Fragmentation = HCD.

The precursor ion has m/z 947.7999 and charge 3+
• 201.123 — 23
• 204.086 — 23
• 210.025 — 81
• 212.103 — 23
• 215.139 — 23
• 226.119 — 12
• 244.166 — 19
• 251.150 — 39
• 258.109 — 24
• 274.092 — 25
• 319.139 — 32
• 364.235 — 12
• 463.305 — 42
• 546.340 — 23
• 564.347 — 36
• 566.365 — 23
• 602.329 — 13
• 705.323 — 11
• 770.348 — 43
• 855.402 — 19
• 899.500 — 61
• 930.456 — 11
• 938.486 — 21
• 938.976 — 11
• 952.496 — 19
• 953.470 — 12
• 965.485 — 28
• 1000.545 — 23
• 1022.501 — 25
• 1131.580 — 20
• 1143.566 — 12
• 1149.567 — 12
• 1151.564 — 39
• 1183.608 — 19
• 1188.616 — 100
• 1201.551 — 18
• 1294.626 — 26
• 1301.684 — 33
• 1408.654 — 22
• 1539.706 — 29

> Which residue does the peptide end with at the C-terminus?
Y (tyrosine).

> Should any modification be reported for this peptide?
Yes, this peptide has carbamidomethylation on C9 and oxidation on M14.

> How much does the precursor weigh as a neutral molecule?
In daltons, 2840.378, from (m/z − 1.00728) × 3.

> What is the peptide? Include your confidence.
HLIVTPSGC[+57.0215]GEQNM[+15.9949]IGMTPTVIAVHY, 0.99

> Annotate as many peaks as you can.
internal VT at 201.123, b2 at 251.150, internal EQ at 258.109, y2 at 319.139, b3 at 364.235, b4 at 463.305, b5-H2O at 546.340, b5 at 564.347, y5 at 602.329, y8 at 899.500, b9 at 965.485, y9 at 1000.545, b10 at 1022.501, y10 at 1131.580, b11 at 1151.564, y11 at 1188.616, y12 at 1301.684

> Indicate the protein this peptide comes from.
Complement C3 (C3, P01024), residues 1002 to 1027.